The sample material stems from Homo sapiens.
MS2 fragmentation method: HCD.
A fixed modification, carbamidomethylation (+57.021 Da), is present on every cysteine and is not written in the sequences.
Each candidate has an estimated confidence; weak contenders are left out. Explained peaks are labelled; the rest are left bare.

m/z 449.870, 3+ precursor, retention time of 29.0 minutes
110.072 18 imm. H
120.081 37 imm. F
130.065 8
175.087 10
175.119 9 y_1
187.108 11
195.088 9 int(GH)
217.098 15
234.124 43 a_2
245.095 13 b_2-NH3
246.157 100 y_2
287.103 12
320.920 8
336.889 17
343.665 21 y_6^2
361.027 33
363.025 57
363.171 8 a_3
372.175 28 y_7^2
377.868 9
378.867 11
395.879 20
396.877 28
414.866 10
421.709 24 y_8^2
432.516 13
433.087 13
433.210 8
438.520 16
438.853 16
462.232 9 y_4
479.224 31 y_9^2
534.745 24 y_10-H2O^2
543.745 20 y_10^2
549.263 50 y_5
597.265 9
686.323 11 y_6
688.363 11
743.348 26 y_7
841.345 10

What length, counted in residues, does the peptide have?
12 residues long.

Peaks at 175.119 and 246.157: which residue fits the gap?
It works out to 71.038, which fits alanine (A) (residue mass 71.037).

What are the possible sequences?
NFEDVGHSTDAR
Match confidence: 99%

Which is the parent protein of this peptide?
Cytochrome b5 (CYB5A, P00167), residues 62 to 73.

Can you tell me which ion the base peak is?
The m/z 246.157 peak is y_2, meaning the last 2 residues (AR), charge 1+.

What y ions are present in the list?
y1, y2, y4, y5, y6, y7, y8, y9 and y10.

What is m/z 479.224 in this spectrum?
m/z 479.224 is due to y_9^2, that is, the last 9 residues (DVGHSTDAR), charge 2+.